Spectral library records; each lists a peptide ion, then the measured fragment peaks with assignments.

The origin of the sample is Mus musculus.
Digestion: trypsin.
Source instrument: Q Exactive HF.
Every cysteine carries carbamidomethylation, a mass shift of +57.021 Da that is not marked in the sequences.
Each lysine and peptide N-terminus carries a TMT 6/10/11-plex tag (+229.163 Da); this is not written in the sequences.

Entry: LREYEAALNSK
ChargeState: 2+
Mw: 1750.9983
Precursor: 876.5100
peakList:
  110.072: 9
  112.088: 4  # imm(R-NH3)
  120.081: 5
  136.076: 4  # imm(Y)
  155.081: 3
  156.123: 3
  158.093: 3
  173.150: 6
  175.119: 10
  175.157: 4
  176.160: 6
  186.153: 5
  188.160: 7
  198.088: 3
  214.263: 3
  229.167: 4
  230.170: 100  # whole tag
  232.141: 6
  273.213: 3
  313.245: 3
  315.260: 6  # a_1
  339.167: 3
  343.254: 8  # b_1
  376.276: 24  # y_1
  457.333: 10
  463.308: 10  # y_2
  482.258: 3
  482.331: 4  # b_2-NH3
  499.356: 5  # b_2
  577.353: 8  # y_3
  586.339: 3
  611.373: 6  # b_3-NH3
  628.400: 4  # b_3
  690.437: 5  # y_4
  706.390: 5
  761.474: 6  # y_5
  774.442: 6  # b_4-NH3
  832.511: 7  # y_6
  859.485: 3
  867.996: 22  # precursor-NH3++
  892.512: 7  # a_5
  903.479: 10  # b_5-NH3
  920.507: 10  # b_5
  961.556: 3  # y_7
  974.516: 8  # b_6-NH3
  1034.584: 3
  1045.556: 11  # b_7-NH3
  1124.615: 3  # y_8
  1147.670: 4
  1158.636: 4  # b_8-NH3
  1253.659: 4  # y_9
  1289.707: 3  # b_9
  1290.702: 4  # b_9 13C
  1348.748: 3
  1377.730: 4
  1394.752: 14
  1522.852: 3
  1560.835: 3
  1576.864: 5
  1577.854: 7
  1579.864: 10
  1593.882: 13
  1594.881: 28
  1597.892: 25
Probability: 99%

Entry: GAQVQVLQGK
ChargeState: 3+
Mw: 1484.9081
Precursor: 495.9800
peakList:
  101.072: 22  # imm(Q)
  102.055: 3
  110.072: 9
  115.087: 2
  117.103: 2
  120.081: 2
  136.076: 3
  157.126: 2
  173.150: 2
  175.119: 4
  176.160: 3
  179.642: 6
  183.113: 5
  185.165: 3
  186.153: 2
  188.160: 3
  215.161: 2
  228.135: 5  # QV internal
  230.170: 42  # whole tag
  243.647: 9
  247.196: 2
  270.671: 4
  272.177: 8
  273.213: 4
  287.193: 5  # b_1
  289.161: 3
  293.182: 6
  301.207: 3
  313.244: 2
  330.234: 5  # a_2
  331.218: 3
  344.213: 2
  358.229: 20  # b_2
  375.255: 11
  376.277: 28  # y_1
  402.254: 4
  415.251: 2
  429.273: 4
  433.298: 58  # y_2
  444.302: 3
  458.293: 13  # a_3
  468.314: 2
  475.345: 2
  479.294: 6
  485.284: 4
  486.288: 100  # b_3
  532.367: 5
  540.336: 2
  543.309: 2
  543.352: 4
  544.330: 16  # y_3-NH3
  557.360: 13  # a_4
  561.357: 34  # y_3
  568.330: 2  # b_4-NH3
  585.357: 45  # b_4
  602.384: 7
  674.440: 17  # y_4
  685.420: 11  # a_5
  712.414: 2
  713.415: 53  # b_5
  767.461: 2
  773.508: 4  # y_5
  784.487: 3  # a_6
  812.483: 8  # b_6
Probability: 99%